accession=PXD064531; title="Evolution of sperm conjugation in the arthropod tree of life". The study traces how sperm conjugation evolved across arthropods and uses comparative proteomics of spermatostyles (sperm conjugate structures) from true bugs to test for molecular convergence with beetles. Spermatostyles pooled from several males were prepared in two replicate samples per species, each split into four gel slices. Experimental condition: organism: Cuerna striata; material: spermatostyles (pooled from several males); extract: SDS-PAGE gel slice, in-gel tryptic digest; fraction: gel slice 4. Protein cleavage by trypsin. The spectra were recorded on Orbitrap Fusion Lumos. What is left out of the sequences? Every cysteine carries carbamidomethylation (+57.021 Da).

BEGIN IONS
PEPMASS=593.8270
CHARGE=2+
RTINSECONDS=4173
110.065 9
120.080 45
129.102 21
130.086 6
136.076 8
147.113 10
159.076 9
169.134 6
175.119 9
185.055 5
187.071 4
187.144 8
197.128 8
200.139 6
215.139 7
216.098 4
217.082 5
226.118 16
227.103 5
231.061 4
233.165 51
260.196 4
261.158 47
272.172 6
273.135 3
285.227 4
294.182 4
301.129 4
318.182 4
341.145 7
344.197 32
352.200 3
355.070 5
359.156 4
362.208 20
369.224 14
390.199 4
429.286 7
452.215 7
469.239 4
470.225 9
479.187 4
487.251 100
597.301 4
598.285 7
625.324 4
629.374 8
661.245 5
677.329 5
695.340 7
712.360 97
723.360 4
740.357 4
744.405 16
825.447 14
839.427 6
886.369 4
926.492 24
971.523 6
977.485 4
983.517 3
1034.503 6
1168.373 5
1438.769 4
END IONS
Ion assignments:
  120.080 immonium F
  129.102 y1-18
  130.086 y1-17
  147.113 y1
  187.144 internal LT-28
  197.128 internal LT-18
  215.139 internal LT
  226.118 internal PQ
  227.103 internal PE
  233.165 a2
  261.158 b2
  341.145 internal PEN
  344.197 b3-18
  362.208 b3
  390.199 y3
  452.215 internal PQPE
  469.239 y4-18
  470.225 y4-17
  487.251 y4
  597.301 y5-18
  598.285 y5-17
  695.340 y6-17
  712.360 y6
  825.447 y7
  926.492 b8
Match: FLTLPQPENK
Reliability: near certain, 99%
Monoisotopic mass: 1185.6394 Da | Error: +0.1 ppm | Observed mass: 1185.639 Da | Order not shown by the fragments: F1-L2, P5-Q6